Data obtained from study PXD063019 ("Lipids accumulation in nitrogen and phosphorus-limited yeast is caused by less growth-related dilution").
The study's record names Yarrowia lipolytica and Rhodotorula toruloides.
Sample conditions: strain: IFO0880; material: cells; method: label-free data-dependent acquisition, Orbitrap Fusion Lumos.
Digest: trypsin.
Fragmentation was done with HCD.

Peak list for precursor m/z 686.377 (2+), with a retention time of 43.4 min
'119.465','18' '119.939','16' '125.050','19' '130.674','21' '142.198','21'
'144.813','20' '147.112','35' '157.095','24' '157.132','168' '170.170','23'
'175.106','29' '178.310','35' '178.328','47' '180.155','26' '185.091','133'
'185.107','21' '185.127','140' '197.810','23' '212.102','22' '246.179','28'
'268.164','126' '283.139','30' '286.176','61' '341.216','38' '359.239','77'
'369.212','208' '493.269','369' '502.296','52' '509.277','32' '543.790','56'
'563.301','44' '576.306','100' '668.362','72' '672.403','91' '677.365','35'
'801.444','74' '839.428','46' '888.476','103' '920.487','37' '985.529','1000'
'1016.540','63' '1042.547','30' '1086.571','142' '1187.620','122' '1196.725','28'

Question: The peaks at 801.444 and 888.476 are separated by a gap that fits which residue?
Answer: A residue mass of 87.032, that of serine (S), matches the observed gap of 87.032.

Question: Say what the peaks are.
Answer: 147.112 = y1, 157.095 = internal PS-CO, 157.132 = a2, 185.091 = internal PS, 185.127 = b2, 246.179 = y2, 268.164 = b3-H2O, 286.176 = b3, 369.212 = b4-H2O, 493.269 = y10++, 502.296 = y5, 543.790 = y11++, 672.403 = y7, 677.365 = precursor-H2O++, 801.444 = y8, 888.476 = y9, 985.529 = y10, 1086.571 = y11, 1187.620 = y12

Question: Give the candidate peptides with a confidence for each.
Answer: ALTTPSEGIGAQVK (0.99)